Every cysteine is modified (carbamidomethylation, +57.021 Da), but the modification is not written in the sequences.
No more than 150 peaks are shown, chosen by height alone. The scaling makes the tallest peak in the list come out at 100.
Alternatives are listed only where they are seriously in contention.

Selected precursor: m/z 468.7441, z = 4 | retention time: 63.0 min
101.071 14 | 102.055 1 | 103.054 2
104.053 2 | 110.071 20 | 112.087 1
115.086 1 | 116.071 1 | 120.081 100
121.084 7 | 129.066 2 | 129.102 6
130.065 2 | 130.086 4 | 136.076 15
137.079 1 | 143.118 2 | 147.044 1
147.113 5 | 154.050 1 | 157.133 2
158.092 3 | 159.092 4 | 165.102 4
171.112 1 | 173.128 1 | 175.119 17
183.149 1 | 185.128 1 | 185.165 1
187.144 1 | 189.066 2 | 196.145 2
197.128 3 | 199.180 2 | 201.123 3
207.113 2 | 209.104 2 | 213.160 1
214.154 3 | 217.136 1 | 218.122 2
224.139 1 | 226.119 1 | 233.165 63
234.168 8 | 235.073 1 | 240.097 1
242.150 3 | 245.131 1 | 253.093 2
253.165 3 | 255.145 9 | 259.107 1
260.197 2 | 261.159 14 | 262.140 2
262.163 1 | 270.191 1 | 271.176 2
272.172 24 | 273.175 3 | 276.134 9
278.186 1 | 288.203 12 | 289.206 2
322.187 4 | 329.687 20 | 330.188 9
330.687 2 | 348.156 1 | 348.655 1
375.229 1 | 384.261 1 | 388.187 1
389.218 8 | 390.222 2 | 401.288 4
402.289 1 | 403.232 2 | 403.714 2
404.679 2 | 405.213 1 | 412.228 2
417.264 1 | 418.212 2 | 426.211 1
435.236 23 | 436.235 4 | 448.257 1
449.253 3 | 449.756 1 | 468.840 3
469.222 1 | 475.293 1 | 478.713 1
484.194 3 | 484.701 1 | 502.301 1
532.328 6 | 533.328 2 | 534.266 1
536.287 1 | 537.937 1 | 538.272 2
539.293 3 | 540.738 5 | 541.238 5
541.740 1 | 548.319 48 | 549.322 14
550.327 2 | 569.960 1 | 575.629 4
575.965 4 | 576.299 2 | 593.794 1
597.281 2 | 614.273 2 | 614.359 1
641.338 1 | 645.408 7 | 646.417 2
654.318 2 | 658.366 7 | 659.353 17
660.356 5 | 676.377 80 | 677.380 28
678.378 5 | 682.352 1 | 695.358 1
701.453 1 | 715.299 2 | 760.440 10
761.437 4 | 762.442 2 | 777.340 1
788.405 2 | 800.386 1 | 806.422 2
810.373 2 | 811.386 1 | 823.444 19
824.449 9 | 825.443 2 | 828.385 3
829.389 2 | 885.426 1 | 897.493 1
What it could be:
1) FLRPGDDSSHDLMLLR, probability 99%
Monoisotopic mass: 1870.9360 Da
Bonds covered: 12 of 15
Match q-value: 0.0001
Organism: Homo sapiens
Marked peaks:
  175.119 y_1
  288.203 y_2
  401.288 y_3
  532.328 y_4
  645.408 y_5
  760.440 y_6
  897.493 y_7
  449.253 y_7^2
  536.287 y_9^2
  593.794 y_10^2
  537.937 y_14^3
  575.629 y_15^3
  261.159 b_2
  417.264 b_3
  614.273 b_11^2
  158.092 y_1-17
  270.191 y_2-18
  271.176 y_2-17
  384.261 y_3-17
  233.165 a_2
  426.211 internal-RPGD
  104.053 imm. M
  110.071 imm. H
  112.087 imm. R-17
  120.081 imm. F
  121.084 imm. F 13C
  234.168 a_2 13C
  262.163 b_2 13C
  289.206 y_2 13C
  402.289 y_3 13C
  449.756 y_7^2 13C
  533.328 y_4 13C
  538.272 y_14^3 13C
  575.965 y_15^3 13C
  576.299 y_15^3 13C2
  646.417 y_5 13C
  761.437 y_6 13C
  762.442 y_6 13C2

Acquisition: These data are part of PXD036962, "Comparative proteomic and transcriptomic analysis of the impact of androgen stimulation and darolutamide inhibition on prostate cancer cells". The biological source of the sample is Homo sapiens. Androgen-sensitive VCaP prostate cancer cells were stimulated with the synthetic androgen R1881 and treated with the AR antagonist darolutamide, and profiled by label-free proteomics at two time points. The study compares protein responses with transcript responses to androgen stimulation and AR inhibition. Sample conditions: strain: VCaP; material: prostate cancer cell line. The protease used was trypsin. Data were collected with HCD fragmentation on Q Exactive Plus.